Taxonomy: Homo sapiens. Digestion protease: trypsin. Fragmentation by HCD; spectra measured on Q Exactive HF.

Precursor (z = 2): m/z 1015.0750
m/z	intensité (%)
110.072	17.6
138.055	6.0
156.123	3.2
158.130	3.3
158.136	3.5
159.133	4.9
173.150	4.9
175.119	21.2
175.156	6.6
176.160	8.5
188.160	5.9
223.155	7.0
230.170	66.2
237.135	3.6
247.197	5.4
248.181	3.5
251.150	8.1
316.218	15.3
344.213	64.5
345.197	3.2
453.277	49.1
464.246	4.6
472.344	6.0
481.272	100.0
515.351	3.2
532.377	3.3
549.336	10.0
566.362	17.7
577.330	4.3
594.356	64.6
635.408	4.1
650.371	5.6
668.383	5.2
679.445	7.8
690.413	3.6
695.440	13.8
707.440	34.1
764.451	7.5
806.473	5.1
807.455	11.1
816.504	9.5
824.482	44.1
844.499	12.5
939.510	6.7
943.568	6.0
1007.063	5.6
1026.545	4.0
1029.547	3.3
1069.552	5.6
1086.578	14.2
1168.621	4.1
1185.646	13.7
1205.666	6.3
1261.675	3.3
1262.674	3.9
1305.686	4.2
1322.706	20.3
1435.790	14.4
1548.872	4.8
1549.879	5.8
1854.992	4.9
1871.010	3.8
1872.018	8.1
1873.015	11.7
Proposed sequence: [+229.1629]-NHLLHVFDEYK[+229.1629]R (99%)
Mods: a TMT 6/10/11-plex tag on the N-terminus and a TMT 6/10/11-plex tag on K11; Elemental formula: C88[13C]8H147N23[15N]2O23; Matched intensity: 83%; Cleavages seen: 11 of 11; From protein: Annexin A4 (ANXA4, P09525); Location: 203-214
Assigned peaks:
ion	m/z
H immonium	110.072
y1	175.119
HL-CO internal	223.155
cleaved tag	230.170
HV internal	237.135
HL internal	251.150
a1	316.218
b1	344.213
a2	453.277
b2-NH3	464.246
b2	481.272
y2-NH3	515.351
y2	532.377
a3	566.362
b3-NH3	577.330
b3	594.356
EYK[+229.1629] internal	650.371
a4	679.445
b4-NH3	690.413
y3	695.440
b4	707.440
y4-H2O	806.473
y4-NH3	807.455
a5	816.504
y4	824.482
b5	844.499
y5	939.510
b6	943.568
y6-NH3	1069.552
y6	1086.578
y7-NH3	1168.621
y7	1185.646
b8	1205.666
y8-NH3	1305.686
y8	1322.706
y9	1435.790
y10	1548.872
y10 isotope	1549.879